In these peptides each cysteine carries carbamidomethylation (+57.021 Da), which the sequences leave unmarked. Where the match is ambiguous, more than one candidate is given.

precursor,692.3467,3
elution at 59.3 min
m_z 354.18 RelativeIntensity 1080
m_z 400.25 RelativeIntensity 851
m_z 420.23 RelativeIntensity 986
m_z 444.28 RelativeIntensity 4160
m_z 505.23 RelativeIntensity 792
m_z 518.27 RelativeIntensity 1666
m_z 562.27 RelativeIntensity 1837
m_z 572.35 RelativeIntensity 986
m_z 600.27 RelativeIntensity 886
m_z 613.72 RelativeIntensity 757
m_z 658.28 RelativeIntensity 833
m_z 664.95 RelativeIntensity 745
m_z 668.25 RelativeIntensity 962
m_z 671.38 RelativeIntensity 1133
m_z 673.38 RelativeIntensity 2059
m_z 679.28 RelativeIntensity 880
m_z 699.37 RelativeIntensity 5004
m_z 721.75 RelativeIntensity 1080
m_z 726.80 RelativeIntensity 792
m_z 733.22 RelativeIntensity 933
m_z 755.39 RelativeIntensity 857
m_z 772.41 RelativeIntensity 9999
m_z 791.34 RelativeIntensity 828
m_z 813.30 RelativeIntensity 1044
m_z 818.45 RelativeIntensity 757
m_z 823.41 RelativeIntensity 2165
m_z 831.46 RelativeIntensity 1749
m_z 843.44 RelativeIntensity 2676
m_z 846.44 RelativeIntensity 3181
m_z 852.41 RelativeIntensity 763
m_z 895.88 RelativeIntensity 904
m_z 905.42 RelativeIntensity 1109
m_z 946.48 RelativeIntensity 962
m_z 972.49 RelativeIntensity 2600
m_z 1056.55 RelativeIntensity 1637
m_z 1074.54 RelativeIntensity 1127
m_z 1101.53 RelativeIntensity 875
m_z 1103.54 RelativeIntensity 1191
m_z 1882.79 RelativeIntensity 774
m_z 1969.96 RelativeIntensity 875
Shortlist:
* KQNSAGIFQEEAPINSWR (90%)
Molecular formula: C91H139N27O29 | Mass error: -2.4 ppm | Share of listed intensity explained: 48% | Backbone bonds with an ion: 7 of 17 | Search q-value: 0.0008 | Stretches of unproven order: K1-I7, P13-I14, N15-R18
Ions assigned: 354.18 b3-NH3 | 562.27 y4 | 671.38 a7 | 699.37 b7 | 755.39 y6-NH3 | 772.41 y6 | 818.45 a8 | 843.44 y7 | 846.44 b8 | 972.49 y8 | 1101.53 y9 | 1103.54 b10

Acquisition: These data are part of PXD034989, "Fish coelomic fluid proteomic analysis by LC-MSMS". The peptides come from proteins digested with trypsin. MS used: timsTOF Pro.